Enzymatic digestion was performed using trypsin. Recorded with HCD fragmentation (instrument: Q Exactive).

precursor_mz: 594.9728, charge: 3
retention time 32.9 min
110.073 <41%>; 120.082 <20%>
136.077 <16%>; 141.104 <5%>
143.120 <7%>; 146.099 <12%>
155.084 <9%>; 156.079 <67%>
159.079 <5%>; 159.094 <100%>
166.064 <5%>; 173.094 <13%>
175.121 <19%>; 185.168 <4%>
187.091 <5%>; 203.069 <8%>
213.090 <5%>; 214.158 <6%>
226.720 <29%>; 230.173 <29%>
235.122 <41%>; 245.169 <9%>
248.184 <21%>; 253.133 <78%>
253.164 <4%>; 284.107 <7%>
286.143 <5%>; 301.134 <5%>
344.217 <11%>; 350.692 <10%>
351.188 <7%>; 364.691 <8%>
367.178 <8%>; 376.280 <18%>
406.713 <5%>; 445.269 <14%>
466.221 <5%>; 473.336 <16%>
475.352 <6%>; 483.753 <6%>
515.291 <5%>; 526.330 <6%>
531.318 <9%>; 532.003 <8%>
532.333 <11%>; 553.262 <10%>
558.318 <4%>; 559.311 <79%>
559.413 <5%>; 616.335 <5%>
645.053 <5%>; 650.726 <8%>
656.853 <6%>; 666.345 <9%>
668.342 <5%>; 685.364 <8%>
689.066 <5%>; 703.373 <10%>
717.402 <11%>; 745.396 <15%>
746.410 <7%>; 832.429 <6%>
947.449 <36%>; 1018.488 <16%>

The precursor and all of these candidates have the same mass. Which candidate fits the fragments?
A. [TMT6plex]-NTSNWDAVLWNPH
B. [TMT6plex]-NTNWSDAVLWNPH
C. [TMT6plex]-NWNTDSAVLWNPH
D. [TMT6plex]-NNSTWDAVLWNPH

The peptide is [TMT6plex]-NTNWSDAVLWNPH (B). Series b and y, matched ions: 10 for A, 12 for B, 9 for C and 9 for D.

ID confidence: 0.99
Fragment matches: [(156.079, "y1"), (253.133, "y2"), (367.178, "y3"), (553.262, "y4"), (666.345, "y5"), (344.217, "b1"), (445.269, "b2"), (559.311, "b3"), (745.396, "b4"), (832.429, "b5"), (947.449, "b6"), (1018.488, "b7"), (235.122, "y2-18"), (531.318, "a3"), (717.402, "a4"), (203.069, "internal SD"), (286.143, "internal DAV"), (301.134, "internal NW"), (110.073, "immonium H"), (159.094, "immonium W"), (230.173, "whole tag"), (746.410, "b4 isotope")]